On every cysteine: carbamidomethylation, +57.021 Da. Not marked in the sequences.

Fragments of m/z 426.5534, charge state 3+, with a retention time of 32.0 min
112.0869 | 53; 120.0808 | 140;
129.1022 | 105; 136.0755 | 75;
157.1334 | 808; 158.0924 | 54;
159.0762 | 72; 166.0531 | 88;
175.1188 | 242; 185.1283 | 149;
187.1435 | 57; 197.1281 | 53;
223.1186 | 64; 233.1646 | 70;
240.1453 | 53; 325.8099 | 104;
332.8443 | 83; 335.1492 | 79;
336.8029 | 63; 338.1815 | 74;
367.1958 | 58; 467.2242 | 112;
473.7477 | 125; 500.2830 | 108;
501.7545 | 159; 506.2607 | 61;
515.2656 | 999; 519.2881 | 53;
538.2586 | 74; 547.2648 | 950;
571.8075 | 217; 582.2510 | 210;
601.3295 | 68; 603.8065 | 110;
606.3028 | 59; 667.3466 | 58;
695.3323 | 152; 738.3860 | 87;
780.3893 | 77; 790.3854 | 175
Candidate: AIM(+15.99)RPSGTICR
Confidence: 0.99
Explained intensity: 65%
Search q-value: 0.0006
Source protein: Fibronectin type-III domain-containing protein (AWC38_SpisGene15609, A0A2B4RT12)
Species: Stylophora pistillata
Observed mass: 1276.638 Da
Residues the ladder does not order: P5-S6, G7-I9
What each peak is: imm R-NH3 (112.0869), a2 (157.1334), y1-NH3 (158.0924), int GT (159.0762), y1 (175.1188), b2 (185.1283), y2 (335.1492), y8(2+) (473.7477), y9-CH4SO(2+) (515.2656), y9-H2O(2+) (538.2586), y9(2+) (547.2648), y10-CH4SO(2+) (571.8075), y10(2+) (603.8065), y5 (606.3028), y7 (790.3854)

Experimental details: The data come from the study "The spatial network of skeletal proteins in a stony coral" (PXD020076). The material is from Stylophora pistillata. The study maps spatial protein–protein interactions among the organic matrix proteins embedded in the skeleton of the stony coral Stylophora pistillata. Cleaned, powdered skeleton was chemically cross-linked with BS3, then decalcified in EDTA, giving EDTA-soluble and EDTA-insoluble protein fractions. Cross-linked peptides were identified by tandem mass spectrometry to build interaction networks. Bleached skeletal powder cross-linked with BS3 (5 or 10 mM), decalcified in 0.5 M EDTA into soluble and insoluble fractions, SDS-PAGE stacked, in-gel trypsin digestion; C18 reversed-phase LC-MS/MS on Q Exactive HF, cross-link search. The sample: material: skeleton (cleaned skeletal powder); treatment: BS3 cross-linking; extract: EDTA-insoluble skeletal organic matrix. Cleavage enzyme: trypsin. The measurements were made on Q Exactive HF.